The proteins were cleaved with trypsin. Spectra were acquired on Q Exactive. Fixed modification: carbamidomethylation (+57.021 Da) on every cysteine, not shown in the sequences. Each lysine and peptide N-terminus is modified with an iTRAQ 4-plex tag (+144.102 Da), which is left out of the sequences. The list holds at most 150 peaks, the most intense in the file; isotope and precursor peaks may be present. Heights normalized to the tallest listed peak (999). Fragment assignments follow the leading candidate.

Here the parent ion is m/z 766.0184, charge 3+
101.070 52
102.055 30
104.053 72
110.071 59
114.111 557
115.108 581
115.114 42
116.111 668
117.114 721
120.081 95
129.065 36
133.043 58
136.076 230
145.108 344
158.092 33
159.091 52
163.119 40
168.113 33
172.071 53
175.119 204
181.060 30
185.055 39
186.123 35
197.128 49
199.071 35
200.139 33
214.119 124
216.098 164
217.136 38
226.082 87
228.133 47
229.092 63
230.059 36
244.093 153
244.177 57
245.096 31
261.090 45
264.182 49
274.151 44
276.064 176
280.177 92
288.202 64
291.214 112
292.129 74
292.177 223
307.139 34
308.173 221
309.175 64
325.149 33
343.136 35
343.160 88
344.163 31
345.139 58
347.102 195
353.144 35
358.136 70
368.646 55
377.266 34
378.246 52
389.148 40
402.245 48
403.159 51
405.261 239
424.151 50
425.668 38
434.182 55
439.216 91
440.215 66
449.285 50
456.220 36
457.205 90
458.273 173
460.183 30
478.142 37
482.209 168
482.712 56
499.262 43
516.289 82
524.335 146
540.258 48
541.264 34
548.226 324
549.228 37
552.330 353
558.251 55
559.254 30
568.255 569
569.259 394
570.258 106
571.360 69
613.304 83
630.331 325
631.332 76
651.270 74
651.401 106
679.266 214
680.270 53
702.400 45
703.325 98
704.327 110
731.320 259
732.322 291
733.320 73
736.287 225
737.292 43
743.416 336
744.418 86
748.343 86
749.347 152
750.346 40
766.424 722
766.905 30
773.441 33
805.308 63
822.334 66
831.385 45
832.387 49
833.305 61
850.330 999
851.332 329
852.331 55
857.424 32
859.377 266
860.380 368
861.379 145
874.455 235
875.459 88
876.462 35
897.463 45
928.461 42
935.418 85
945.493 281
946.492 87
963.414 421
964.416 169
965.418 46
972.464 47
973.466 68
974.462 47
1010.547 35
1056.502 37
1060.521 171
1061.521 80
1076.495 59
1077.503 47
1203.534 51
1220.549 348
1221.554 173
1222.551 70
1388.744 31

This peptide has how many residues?
It contains 18 residues.

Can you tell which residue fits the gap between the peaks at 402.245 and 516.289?
The difference is 114.044, which corresponds to asparagine (N), residue mass 114.043.

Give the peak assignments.
102.055 (Imm-E), 104.053 (Imm-M), 114.111 (reporter), 115.108 (reporter), 115.114 (reporter), 116.111 (reporter), 117.114 (reporter), 133.043 (Imm-C(cam)), 145.108 (whole tag), 158.092 (y1-NH3), 175.119 (y1), 274.151 (b1), 288.202 (y2), 343.136 (internal NNN), 347.102 (internal CDA), 389.148 (internal ICD), 402.245 (y3), 434.182 (b2), 456.220 (internal INNN), 460.183 (internal ICDA), 478.142 (internal CDAM), 499.262 (y4-NH3), 516.289 (y4), 548.226 (b3), 549.228 (b3 13C), 613.304 (y5-NH3), 630.331 (y5), 631.332 (y5 13C), 651.270 (a4), 679.266 (b4), 680.270 (b4 13C), 736.287 (b5), 737.292 (b5 13C), 743.416 (y6), 744.418 (y6 13C), 822.334 (a6), 833.305 (b6-NH3), 850.330 (b6), 851.332 (b6 13C), 852.331 (b6 13C2), 857.424 (y7-NH3), 874.455 (y7), 875.459 (y7 13C), 876.462 (y7 13C2), 928.461 (y8-NH3), 935.418 (a7), 945.493 (y8), 946.492 (y8 13C), 963.414 (b7), 964.416 (b7 13C), 965.418 (b7 13C2), 1060.521 (y9), 1061.521 (y9 13C), 1076.495 (b8), 1077.503 (b8 13C), 1203.534 (y10-NH3), 1220.549 (y10), 1221.554 (y10 13C), 1222.551 (y10 13C2)

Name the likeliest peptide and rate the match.
ECNMGNLICDAMINNNLR
Confidence in the match: 0.99

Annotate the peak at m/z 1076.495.
The identity of the m/z 1076.495 peak is b8: the first 8 residues (ECNMGNLI), charge 1+.

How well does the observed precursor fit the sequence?
-0.7 ppm, based on a calculated m/z of 766.0189.

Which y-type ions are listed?
y1, y2, y3, y4, y5, y6, y7, y8, y9 and y10.

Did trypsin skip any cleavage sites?
The peptide contains none.